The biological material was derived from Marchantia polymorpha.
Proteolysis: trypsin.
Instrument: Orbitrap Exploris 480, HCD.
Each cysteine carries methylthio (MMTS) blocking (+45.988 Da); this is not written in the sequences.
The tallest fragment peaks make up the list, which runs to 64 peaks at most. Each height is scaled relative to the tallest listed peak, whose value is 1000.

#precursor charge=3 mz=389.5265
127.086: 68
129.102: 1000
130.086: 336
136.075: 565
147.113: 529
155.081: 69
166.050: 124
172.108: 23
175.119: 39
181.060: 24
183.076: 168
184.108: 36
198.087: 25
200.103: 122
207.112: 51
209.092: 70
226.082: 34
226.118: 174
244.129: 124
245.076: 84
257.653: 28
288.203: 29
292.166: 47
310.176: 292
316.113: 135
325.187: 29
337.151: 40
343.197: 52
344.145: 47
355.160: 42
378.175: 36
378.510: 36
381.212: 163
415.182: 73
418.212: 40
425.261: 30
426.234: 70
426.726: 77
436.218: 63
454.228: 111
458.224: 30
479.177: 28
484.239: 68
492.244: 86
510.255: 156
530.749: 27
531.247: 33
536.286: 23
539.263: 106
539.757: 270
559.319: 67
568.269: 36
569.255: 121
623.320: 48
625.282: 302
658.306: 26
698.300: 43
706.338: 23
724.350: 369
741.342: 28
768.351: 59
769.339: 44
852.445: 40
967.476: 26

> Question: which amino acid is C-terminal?
Lysine, K.

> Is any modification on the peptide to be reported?
No reportable modification.

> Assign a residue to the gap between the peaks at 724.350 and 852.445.
The gap equals 128.095 and corresponds to lysine (K), which has a residue mass of 128.095.

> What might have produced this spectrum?
1. AQDKVDEAYK (0.99)

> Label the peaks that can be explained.
129.102 y1-H2O | 136.075 immonium Y | 147.113 y1 | 724.350 y6 | 130.086 y1-NH3 | 625.282 y5 | 310.176 y2 | 539.757 y9-NH3++ | 183.076 b2-NH3 | 381.212 y3 | 510.255 y4 | 316.113 int DEA | 244.129 int DK | 200.103 b2 | 539.263 y9-H2O++ | 492.244 y4-H2O | 245.076 int DE | 426.726 y7++ | 415.182 int VDEA | 484.239 y8++ | 768.351 b7-H2O | 343.197 int DKV | 292.166 y2-H2O | 344.145 int VDE | 769.339 b7-NH3 | 852.445 y7 | 418.212 y7-NH3++ | 458.224 int DKVD | 479.177 int DEAY | 967.476 y8 | 172.108 a2 | 706.338 y6-H2O

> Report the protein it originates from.
Alpha-1,4 glucan phosphorylase (AXG93_4145s1050, A0A176WM91), residues 898 to 907.